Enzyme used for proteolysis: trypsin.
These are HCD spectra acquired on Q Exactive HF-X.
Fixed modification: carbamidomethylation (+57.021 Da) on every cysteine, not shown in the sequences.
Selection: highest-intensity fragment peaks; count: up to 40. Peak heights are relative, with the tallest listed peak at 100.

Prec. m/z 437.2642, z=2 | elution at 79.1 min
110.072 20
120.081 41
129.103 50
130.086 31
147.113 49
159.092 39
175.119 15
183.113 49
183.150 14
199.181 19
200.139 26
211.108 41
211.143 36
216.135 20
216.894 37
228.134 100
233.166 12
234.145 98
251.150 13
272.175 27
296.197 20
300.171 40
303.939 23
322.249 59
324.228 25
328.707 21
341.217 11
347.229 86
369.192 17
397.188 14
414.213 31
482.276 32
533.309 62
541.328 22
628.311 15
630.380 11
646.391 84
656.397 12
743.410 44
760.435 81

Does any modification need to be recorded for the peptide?
No, none to report.

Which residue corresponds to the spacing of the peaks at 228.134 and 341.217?
The spacing comes out at 113.083. That corresponds to leucine or isoleucine (L/I), residue mass 113.084.

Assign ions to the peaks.
y1-H2O at 129.103, y1-NH3 at 130.086, y1 at 147.113, imm(W) at 159.092, a2 at 200.139, b2-NH3 at 211.108, y2-H2O at 216.135, b2 at 228.134, y2 at 234.145, internal LW-CO at 272.175, internal LW at 300.171, b3 at 341.217, y3 at 347.229, internal NLW at 414.213, y4 at 533.309, y5 at 646.391, y6-NH3 at 743.410, y6 at 760.435

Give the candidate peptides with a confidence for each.
LNLWISK
Estimated confidence: 99%

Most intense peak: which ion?
The annotation at m/z 228.134 is b2, which stands for the first 2 residues (LN), charge 1+.

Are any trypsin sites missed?
Missed sites: 0.

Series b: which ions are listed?
b2 and b3.

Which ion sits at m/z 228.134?
At m/z 228.134 the ion is b2, which denotes the first 2 residues (LN), charge 1+.